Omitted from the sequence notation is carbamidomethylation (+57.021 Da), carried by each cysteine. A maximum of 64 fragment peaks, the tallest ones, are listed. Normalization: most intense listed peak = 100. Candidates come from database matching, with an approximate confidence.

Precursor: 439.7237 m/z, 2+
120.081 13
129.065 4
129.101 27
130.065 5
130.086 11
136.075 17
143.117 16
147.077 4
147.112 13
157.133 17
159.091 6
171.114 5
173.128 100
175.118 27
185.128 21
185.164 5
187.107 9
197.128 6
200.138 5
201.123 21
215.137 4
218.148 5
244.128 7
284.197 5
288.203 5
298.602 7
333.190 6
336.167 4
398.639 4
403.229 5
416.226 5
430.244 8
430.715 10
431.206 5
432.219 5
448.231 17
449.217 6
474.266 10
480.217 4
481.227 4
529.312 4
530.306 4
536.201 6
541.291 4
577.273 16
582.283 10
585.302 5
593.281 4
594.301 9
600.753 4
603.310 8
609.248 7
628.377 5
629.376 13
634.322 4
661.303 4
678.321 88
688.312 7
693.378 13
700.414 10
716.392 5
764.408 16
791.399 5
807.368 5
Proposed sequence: SLTECLR
Match confidence: 0.99
Bond coverage: 6 of 6; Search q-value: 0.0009; Organism: Caenorhabditis elegans; Observed mass: 877.433 Da
Fragment assignments:
120.081 13 ?
129.065 4 ?
129.101 27 ?
130.065 5 ?
130.086 11 ?
136.075 17 ?
143.117 16 ?
147.077 4 ?
147.112 13 ?
157.133 17 ?
159.091 6 ?
171.114 5 ?
173.128 100 a2
175.118 27 y1
185.128 21 ?
185.164 5 ?
187.107 9 ?
197.128 6 LT-H2O internal
200.138 5 ?
201.123 21 b2
215.137 4 LT internal
218.148 5 ?
244.128 7 ?
284.197 5 ?
288.203 5 y2
298.602 7 ?
333.190 6 ?
336.167 4 ?
398.639 4 ?
403.229 5 ?
416.226 5 ?
430.244 8 ?
430.715 10 p-H2O++
431.206 5 b4
432.219 5 ?
448.231 17 y3
449.217 6 ?
474.266 10 ?
480.217 4 ?
481.227 4 ?
529.312 4 ?
530.306 4 ?
536.201 6 ?
541.291 4 ?
577.273 16 y4
582.283 10 ?
585.302 5 ?
593.281 4 ?
594.301 9 ?
600.753 4 ?
603.310 8 ?
609.248 7 ?
628.377 5 ?
629.376 13 ?
634.322 4 ?
661.303 4 y5-NH3
678.321 88 y5
688.312 7 ?
693.378 13 ?
700.414 10 ?
716.392 5 ?
764.408 16 ?
791.399 5 y6
807.368 5 ?

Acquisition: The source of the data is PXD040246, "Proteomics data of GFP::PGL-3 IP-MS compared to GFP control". The sample was prepared from Caenorhabditis elegans. Sample details: material: embryos; treatment: heat stress (26 °C); extract: GFP-Trap immunoprecipitation. The digesting enzyme was trypsin. Spectra were acquired by HCD fragmentation; the instrument was Orbitrap Exploris 480.